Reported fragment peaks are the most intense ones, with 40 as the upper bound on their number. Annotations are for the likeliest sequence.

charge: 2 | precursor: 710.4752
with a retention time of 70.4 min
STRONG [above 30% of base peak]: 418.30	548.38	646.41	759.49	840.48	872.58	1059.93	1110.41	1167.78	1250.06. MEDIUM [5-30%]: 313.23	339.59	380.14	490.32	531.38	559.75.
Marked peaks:
- y2 +PK(tmtpro), 548.38
- b1 +(tmtpro)-I, 418.30
- b2 +I, 531.38
- b3 +D, 646.41
- b4 +L, 759.49
- b5 +L, 872.58
Best match: (tmtpro)-IIDLLPK(tmtpro) (low); (tmtpro)-LLDLLPK(tmtpro) (low)
Observed mass: 1418.936 Da

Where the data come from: Sample origin: Homo sapiens. Conditions of this sample: run type: fraction series; extract: whole proteome (no phospho-enrichment); tmt channels: vehicle (DMSO) or ALK inhibitor (AL1), monoculture or coculture with fibroblasts, 4 replicates each; fraction: 03. Protein cleavage by trypsin. Instrument | Q Exactive.